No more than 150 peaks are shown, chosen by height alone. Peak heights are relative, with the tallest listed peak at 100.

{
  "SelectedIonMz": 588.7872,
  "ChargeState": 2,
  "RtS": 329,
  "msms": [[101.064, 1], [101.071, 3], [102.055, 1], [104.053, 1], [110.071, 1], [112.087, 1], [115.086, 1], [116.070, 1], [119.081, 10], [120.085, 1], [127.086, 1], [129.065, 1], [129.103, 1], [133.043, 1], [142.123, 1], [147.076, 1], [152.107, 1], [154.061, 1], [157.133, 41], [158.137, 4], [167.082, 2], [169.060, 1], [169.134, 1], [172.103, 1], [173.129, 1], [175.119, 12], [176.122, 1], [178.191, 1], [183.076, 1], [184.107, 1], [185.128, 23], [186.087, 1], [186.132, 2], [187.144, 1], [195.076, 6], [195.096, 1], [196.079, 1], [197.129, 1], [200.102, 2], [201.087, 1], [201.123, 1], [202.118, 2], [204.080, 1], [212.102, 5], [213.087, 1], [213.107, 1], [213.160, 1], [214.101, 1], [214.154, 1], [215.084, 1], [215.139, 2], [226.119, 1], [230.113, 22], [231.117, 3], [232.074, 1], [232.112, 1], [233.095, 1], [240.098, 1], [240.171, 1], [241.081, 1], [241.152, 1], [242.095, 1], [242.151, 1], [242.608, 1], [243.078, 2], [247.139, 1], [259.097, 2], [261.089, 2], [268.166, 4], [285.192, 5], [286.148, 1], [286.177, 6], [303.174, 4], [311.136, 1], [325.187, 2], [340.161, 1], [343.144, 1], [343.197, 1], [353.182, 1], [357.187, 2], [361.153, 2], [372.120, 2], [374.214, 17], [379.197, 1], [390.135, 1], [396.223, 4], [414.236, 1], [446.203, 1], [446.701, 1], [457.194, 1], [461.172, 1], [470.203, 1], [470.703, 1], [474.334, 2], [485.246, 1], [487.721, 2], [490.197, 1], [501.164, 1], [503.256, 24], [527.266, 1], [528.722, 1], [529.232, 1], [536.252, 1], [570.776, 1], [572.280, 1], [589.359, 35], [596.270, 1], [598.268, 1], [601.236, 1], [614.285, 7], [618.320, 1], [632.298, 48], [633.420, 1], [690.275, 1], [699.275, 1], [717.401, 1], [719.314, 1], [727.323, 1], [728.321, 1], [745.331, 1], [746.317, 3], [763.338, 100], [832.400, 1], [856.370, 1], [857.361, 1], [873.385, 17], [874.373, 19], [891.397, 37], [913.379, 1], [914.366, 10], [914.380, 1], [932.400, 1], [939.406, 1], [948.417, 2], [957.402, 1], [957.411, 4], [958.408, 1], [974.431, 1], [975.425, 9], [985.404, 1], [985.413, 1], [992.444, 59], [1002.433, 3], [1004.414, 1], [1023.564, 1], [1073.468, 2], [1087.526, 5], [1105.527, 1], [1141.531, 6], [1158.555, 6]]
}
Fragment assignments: y1 175.12; y2 303.17; y3 374.21; y4 503.26; y5 632.30; y6 763.34; y7 891.40; y7 2+ 446.20; y8 992.44; y9 1105.53; b2 185.13; b3 286.18; b4 414.24; y2-NH3 286.15; y3-NH3 357.19; y4-H2O 485.25; y5-H2O 614.29; y6-H2O 745.33; y6-NH3 746.32; y7-H2O 873.39; y7-NH3 874.37; y8-H2O 974.43; y8-NH3 975.43; y8-H2O 2+ 487.72; y9-H2O 1087.53; b3-H2O 268.17; b4-H2O 396.22; b5-H2O 527.27; b8-NH3 857.36; a2 157.13; int. EA-H2O 183.08; int. LT-CO 187.14; int. LT-H2O 197.13; int. AQ 200.10; int. EA 201.09; int. TQ-CO 202.12; int. TQ-H2O 212.10; int. LT 215.14; int. TQ 230.11; int. ME-CO 233.10; int. ME-H2O 243.08; int. ME 261.09; int. LTQ-H2O 325.19; int. TQM-H2O 343.14; int. LTQ 343.20; int. TQM 361.15; int. MEE-H2O 372.12; int. MEE 390.14; int. MEEA 461.17; int. TQME 490.20; Imm-Q 101.07; Imm-E 102.06; Imm-M 104.05; Imm-R-NH3 112.09; a2 M+1 158.14; y1 M+1 176.12; b2 M+1 186.13; int. TQ-H2O M+1 213.11; int. TQ M+1 231.12; y7 2+ M+1 446.70
Hits: {"ALTQMEEAQR": 0.99}
Molecular formula: C47H81N15O18S
Theoretical neutral mass: 1175.5605 Da
Mass error: -0.5 ppm
Intensity explained: 79%
Bonds covered: 9 of 9
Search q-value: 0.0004
Residues whose order the peaks leave open: none

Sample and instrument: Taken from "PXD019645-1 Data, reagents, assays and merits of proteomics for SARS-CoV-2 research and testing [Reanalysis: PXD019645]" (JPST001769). The data also served to build spectral libraries for DIA and PRM assays of SARS-CoV-2 proteins. For digestion, trypsin was used. Data were collected on Orbitrap Fusion Lumos.